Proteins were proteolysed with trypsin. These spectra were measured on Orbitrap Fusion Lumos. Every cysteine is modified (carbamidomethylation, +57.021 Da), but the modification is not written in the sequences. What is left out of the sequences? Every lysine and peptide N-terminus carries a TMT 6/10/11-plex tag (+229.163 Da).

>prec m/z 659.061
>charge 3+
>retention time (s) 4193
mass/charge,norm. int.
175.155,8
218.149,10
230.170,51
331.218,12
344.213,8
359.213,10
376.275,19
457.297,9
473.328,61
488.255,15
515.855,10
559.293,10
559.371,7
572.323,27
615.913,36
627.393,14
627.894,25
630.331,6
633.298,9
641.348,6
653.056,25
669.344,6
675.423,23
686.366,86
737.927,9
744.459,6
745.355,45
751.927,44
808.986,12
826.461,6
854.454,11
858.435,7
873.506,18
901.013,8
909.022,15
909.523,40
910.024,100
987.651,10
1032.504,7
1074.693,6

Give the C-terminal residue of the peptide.
Lysine (K).

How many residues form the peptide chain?
It has 12 residues.

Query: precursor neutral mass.
A neutral mass of 1974.161 Da follows from (m/z − 1.00728) × 3.

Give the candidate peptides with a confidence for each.
EEAADLSSLKPK
Posterior probability: 99%

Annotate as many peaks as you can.
376.275 [y1+]; 473.328 [y2+]; 515.855 [y5++]; 559.371 [y6++]; 615.913 [y7++]; 744.459 [y10++]; 808.986 [y11++]; 359.213 [b1+]; 488.255 [b2+]; 559.293 [b3+]; 630.331 [b4+]; 745.355 [b5+]; 858.435 [b6+]; 1032.504 [b8+]; 751.927 [b10++]; 331.218 [a1+]; 653.056 [parent-H2O+++]; 230.170 [whole tag]

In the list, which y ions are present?
y1, y2, y5, y6, y7, y10 and y11.